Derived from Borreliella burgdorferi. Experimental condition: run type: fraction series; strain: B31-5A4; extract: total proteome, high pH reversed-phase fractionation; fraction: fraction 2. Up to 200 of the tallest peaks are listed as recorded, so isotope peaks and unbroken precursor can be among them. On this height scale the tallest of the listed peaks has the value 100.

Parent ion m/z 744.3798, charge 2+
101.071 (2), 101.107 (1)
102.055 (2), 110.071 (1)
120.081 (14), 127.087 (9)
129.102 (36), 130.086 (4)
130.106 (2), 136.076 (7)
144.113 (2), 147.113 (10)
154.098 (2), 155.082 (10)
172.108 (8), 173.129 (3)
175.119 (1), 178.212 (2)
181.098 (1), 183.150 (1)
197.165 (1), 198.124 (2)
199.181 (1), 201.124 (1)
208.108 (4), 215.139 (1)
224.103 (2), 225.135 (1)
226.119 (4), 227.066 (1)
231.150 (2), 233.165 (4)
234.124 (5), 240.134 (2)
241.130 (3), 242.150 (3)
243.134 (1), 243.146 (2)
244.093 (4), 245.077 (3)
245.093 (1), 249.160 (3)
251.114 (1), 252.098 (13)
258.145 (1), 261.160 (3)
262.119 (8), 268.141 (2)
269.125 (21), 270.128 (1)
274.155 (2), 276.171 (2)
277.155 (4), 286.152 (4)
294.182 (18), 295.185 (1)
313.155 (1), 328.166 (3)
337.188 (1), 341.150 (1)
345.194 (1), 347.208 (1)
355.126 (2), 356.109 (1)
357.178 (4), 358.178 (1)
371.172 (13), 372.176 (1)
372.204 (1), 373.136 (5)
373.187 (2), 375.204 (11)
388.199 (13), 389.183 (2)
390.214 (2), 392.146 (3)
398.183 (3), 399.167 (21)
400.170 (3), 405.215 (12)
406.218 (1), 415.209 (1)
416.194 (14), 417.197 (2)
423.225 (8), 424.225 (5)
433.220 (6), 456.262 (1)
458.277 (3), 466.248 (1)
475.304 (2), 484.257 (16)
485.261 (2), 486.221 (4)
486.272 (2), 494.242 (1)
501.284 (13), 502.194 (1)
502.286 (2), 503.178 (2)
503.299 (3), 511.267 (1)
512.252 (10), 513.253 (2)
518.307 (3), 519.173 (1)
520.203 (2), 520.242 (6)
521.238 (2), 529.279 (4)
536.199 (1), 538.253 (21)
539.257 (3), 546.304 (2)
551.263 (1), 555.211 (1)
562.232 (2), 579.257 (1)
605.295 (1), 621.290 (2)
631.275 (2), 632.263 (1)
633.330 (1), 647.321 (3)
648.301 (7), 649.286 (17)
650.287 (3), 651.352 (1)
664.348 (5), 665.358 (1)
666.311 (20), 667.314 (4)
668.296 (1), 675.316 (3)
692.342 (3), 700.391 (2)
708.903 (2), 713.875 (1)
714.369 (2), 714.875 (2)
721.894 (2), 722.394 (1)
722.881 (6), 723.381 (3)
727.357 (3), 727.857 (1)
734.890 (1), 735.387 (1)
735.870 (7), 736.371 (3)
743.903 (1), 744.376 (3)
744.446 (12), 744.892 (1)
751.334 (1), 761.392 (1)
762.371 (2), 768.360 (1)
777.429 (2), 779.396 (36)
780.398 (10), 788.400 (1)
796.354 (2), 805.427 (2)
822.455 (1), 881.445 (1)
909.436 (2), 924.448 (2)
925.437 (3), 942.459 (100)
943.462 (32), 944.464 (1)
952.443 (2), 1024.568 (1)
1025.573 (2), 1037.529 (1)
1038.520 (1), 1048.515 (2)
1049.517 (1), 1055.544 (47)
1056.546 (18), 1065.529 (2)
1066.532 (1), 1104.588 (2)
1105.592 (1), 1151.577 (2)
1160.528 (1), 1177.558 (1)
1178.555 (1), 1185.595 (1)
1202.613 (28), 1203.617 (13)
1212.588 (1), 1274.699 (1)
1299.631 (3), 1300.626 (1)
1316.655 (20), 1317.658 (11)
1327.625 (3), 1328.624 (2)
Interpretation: [+42.0106]-KN[+0.9840]FIYLQDEFK
Confidence in the match: strong
Mods: acetylation on the N-terminus and deamidation on N2
Calculated monoisotopic mass: 1486.7344 Da
Precursor error: +7.2 ppm
Residues whose order the peaks leave open: K1-N2
Interpreted peaks:
  942.459 y7
  1055.544 y8
  129.102 y1-H2O
  779.396 y6
  943.462 y7 isotope
  1202.613 y9
  538.253 y4
  666.311 y5
  1056.546 y8 isotope
  294.182 y2
  649.286 y5-NH3
  120.081 imm(F)
  1203.617 y9 isotope
  405.215 a3
  780.398 y6 isotope
  147.113 y1
  423.225 y3
  735.870 parent-NH3²⁺
  136.076 imm(Y)
  648.301 y5-H2O
  520.242 y4-H2O
  373.136 internal QDE
  424.225 internal FIY
  130.086 y1-NH3
  277.155 y2-NH3
  244.093 internal QD
  357.178 internal LQD
  667.314 y5 isotope
  233.165 internal FI-CO
  486.221 internal LQDE
  242.150 internal LQ
  539.257 internal N[+0.9840]FIY
  650.287 y5-NH3 isotope
  261.160 internal FI
  736.371 parent-NH3²⁺ isotope
  744.376 parent²⁺
  392.146 internal DEF
  925.437 y7-NH3
  1299.631 y10-H2O
  245.077 internal DE
  924.448 y7-H2O
  1065.529 b8
  276.171 y2-H2O
  762.371 y6-NH3
  520.203 internal QDEF
  521.238 y4-H2O isotope
  102.055 imm(E)
  101.071 imm(Q)
  355.126 internal QDE-H2O
  130.106 y1-H2O isotope
  1037.529 y8-H2O
  358.178 internal LQD isotope
  1300.626 y10-H2O isotope
  406.218 a3 isotope
  1038.520 y8-H2O isotope
  101.107 imm(K)
  761.392 y6-H2O
  245.093 internal QD isotope
  227.066 internal DE-H2O
  295.185 y2 isotope
  258.145 a2
  1185.595 y9-NH3
  944.464 y7 2nd isotope
  1066.532 b8 isotope